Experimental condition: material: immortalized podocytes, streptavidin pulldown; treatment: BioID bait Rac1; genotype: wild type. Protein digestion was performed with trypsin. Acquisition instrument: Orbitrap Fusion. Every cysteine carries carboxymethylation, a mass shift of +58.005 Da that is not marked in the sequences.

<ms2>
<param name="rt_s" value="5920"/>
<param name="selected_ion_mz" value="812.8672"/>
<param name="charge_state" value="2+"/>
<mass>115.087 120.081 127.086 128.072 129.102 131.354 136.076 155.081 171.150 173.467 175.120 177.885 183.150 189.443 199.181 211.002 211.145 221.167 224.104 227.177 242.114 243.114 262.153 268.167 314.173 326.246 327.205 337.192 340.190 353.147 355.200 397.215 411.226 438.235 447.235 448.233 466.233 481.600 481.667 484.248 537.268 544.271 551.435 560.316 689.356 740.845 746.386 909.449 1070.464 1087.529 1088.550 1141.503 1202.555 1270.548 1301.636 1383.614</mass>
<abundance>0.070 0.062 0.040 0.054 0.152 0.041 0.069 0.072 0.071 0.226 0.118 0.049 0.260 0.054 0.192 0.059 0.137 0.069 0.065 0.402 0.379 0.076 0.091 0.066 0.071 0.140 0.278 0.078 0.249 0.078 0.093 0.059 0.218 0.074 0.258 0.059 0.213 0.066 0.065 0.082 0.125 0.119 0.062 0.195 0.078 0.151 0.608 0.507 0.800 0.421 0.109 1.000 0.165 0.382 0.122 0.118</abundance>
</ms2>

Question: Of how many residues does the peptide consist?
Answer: Its length is 15 residues.

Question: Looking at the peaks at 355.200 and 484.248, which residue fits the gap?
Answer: The interval measures 129.048 and matches glutamate (E), residue mass 129.043.

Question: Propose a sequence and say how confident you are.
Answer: SGPLEACYGELGQSR
Confidence in the match: 99%
Alternative assignments: n/a

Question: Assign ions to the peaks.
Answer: 127.086 [int. GP-CO] | 136.076 [Imm-Y] | 155.081 [int. GP] | 175.120 [y1] | 183.150 [int. PL-CO] | 211.145 [int. PL] | 224.104 [b3-H2O] | 242.114 [b3] | 262.153 [y2] | 268.167 [int. GPL] | 314.173 [int. LEA] | 327.205 [a4] | 337.192 [b4-H2O] | 340.190 [int. PLE] | 355.200 [b4] | 411.226 [int. PLEA] | 447.235 [y4] | 466.233 [b5-H2O] | 484.248 [b5] | 537.268 [b6-H2O] | 560.316 [y5] | 689.356 [y6] | 740.845 [y13^2] | 746.386 [y7] | 909.449 [y8] | 1070.464 [y9] | 1141.503 [y10] | 1270.548 [y11] | 1383.614 [y12]

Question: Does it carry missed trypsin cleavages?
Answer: Zero.

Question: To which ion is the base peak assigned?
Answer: For m/z 1141.503, the assignment is y10: the last 10 residues (ACYGELGQSR), charge 1+.